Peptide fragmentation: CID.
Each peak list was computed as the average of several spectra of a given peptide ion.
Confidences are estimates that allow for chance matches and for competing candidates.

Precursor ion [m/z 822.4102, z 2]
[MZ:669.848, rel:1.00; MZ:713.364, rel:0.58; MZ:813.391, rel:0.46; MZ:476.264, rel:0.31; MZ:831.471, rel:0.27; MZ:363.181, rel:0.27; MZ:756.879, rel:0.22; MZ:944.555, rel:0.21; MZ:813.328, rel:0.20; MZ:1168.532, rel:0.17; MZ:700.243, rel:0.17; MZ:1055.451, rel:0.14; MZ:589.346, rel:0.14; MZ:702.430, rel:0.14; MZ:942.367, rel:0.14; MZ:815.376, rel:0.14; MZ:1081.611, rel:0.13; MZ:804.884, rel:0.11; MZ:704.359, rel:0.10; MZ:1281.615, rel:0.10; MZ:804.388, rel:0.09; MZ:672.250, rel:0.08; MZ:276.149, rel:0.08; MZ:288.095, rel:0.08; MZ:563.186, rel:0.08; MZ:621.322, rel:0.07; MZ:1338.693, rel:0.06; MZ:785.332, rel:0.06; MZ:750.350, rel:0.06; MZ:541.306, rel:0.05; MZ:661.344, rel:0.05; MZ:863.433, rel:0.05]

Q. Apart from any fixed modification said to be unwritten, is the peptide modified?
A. Yes. To be listed: carbamidomethylation on C5.

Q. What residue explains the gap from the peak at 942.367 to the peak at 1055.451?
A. gap=113.084; residue=leucine or isoleucine (L/I); residue mass=113.084

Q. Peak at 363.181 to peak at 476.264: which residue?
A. With a residue mass of 113.084, leucine or isoleucine (L/I) matches the gap of 113.083.

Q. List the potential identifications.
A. MSSPC[+57.0215]HIELILSEK
How sure: 0.99
Other possibilities: -

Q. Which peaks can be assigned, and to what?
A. y(2) (276.15) | y(3) (363.18) | y(4) (476.26) | y(5) (589.35) | y(6) (702.43) | y(7) (831.47) | y(8) (944.56) | y(9) (1081.61) | y(9) 2+ (541.31) | y(10) 2+ (621.32) | y(11) (1338.69) | y(11) 2+ (669.85) | y(12) 2+ (713.36) | y(13) 2+ (756.88) | b(5) (563.19) | b(6) (700.24) | b(7) (813.33) | b(8) (942.37) | b(9) (1055.45) | b(10) (1168.53) | b(11) (1281.62) | y(12)-H2O 2+ (704.36) | b(3)-H2O (288.10) | a(6) (672.25) | a(7) (785.33) | p-H2O 2+ (813.39) | int. PC[+57.0215]HIEL (750.35)

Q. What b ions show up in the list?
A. b5, b6, b7, b8, b9, b10 and b11.

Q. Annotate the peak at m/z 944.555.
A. At m/z 944.555: y(8), corresponding to the last 8 residues (IELILSEK), charge 1+.

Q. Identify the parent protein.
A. Large ribosomal subunit protein uL22 (RPL17, O48557), residues 141 to 154.